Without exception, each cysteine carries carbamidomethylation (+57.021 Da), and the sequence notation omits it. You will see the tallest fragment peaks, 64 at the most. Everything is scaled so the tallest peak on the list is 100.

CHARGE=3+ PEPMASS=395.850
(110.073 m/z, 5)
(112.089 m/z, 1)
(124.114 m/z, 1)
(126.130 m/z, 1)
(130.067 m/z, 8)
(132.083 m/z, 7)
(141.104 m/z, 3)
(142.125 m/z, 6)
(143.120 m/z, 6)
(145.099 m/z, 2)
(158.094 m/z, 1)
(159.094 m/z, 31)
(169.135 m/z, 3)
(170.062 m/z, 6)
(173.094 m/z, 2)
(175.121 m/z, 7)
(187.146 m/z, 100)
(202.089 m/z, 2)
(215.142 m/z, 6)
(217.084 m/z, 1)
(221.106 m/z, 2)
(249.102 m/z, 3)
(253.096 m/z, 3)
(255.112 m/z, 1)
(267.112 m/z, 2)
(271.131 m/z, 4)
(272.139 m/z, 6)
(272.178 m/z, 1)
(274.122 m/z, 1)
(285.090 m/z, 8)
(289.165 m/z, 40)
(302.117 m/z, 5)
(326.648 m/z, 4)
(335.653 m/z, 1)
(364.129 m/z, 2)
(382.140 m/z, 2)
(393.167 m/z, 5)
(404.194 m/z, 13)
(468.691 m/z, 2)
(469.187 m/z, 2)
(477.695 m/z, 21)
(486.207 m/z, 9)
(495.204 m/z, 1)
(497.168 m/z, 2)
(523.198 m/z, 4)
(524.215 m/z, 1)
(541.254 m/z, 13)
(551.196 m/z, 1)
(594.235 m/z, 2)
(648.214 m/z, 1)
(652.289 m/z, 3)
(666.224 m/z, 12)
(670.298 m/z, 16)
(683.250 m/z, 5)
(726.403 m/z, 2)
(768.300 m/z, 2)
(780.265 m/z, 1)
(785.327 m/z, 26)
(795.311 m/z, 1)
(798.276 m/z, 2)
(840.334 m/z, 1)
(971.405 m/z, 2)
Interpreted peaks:
| m/z | ion |
|---|---|
| 110.073 | imm. H |
| 112.089 | imm. R-NH3 |
| 158.094 | y1-NH3 |
| 159.094 | imm. W |
| 175.121 | y1 |
| 187.146 | a2 |
| 215.142 | b2 |
| 249.102 | internal EH-H2O |
| 253.096 | internal HD |
| 267.112 | internal EH |
| 271.131 | y4++ |
| 272.139 | y2-NH3 |
| 274.122 | internal WD-CO |
| 289.165 | y2 |
| 302.117 | internal WD |
| 326.648 | y5-H2O++ |
| 335.653 | y5++ |
| 364.129 | internal DEH-H2O |
| 382.140 | internal DEH |
| 393.167 | y6++ |
| 404.194 | y3 |
| 477.695 | y7-NH3++ |
| 486.207 | y7++ |
| 497.168 | internal DEHD |
| 541.254 | y4 |
| 652.289 | y5-H2O |
| 670.298 | y5 |
| 768.300 | y6-NH3 |
| 785.327 | y6 |
| 971.405 | y7 |
Peptide candidates:
- TIWDEHDNR	99%
Modified residues: none | Molecular formula: C50H72N16O18 | Source protein: Tektin-2 (TEKT2, Q9UIF3) | Residues: 53-61 | Taxon: Homo sapiens | Observed mass: 1184.528 Da | Residues whose order the peaks leave open: T1-I2

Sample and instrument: Taxonomy: Homo sapiens. Frag. method: HCD.